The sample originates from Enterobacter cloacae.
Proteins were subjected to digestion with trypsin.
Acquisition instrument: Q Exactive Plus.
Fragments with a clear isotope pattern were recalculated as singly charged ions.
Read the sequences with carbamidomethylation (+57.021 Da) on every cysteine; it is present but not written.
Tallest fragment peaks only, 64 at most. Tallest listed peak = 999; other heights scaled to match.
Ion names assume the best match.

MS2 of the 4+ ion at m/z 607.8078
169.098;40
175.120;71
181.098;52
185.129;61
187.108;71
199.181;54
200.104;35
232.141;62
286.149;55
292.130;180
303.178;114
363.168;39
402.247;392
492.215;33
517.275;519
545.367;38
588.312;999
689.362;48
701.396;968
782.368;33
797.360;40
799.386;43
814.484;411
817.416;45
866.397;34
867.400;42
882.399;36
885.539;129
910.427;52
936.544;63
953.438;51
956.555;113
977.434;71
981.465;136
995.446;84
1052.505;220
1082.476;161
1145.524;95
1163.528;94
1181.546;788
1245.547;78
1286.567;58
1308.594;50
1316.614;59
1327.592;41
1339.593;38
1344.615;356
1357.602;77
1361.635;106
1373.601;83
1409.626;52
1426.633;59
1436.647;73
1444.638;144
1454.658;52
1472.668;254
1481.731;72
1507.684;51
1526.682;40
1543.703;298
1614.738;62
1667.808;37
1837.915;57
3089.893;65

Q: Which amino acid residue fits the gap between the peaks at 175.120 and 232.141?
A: The residue matching the gap of 57.021 is glycine (G), residue mass 57.021.

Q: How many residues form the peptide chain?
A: Length: 23 residues.

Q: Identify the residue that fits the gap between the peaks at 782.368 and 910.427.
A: The difference is 128.059, which corresponds to glutamine (Q), residue mass 128.059.

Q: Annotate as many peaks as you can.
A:
- y1 +R, 175.120
- y2 +G, 232.141
- y3 +A, 303.178
- y4 +V, 402.247
- y5 +D, 517.275
- y6 +A, 588.312
- y7 +L, 701.396
- y8 +I, 814.484
- y10 +AA, 956.555
- b2 +VS, 187.108
- b7, 782.368
- b8 +Q, 910.427
- b9 +A, 981.465
- b10 +A, 1052.505
- b11 +E, 1181.546
- b12 +Y, 1344.615
- b13 +Q, 1472.668
- b14 +A, 1543.703
- b15 +A, 1614.738
- y3-NH3, 286.149
- b2-H2O, 169.098
- b11-H2O, 1163.528
- b12-NH3, 1327.592
- b13-H2O, 1454.658
- b14-NH3, 1526.682
- a12, 1316.614
- int(AI), 185.129
- int(QA), 200.104
- int(YQ), 292.130
- int(YQA), 363.168

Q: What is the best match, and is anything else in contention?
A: {"VSTEEVHQAAEYQAAILADVAGR": "99%"}

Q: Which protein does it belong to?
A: Putative 4-hydroxy-4-methyl-2-oxoglutarate aldolase (HWQ14_06315, A0A7H8UD24), residues 16 to 38.

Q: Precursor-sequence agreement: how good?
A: Error -0.4 ppm vs. calculated m/z 607.8080.

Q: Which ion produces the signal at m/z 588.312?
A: What appears at m/z 588.312 is y6, namely the last 6 residues (ADVAGR), charge 1+.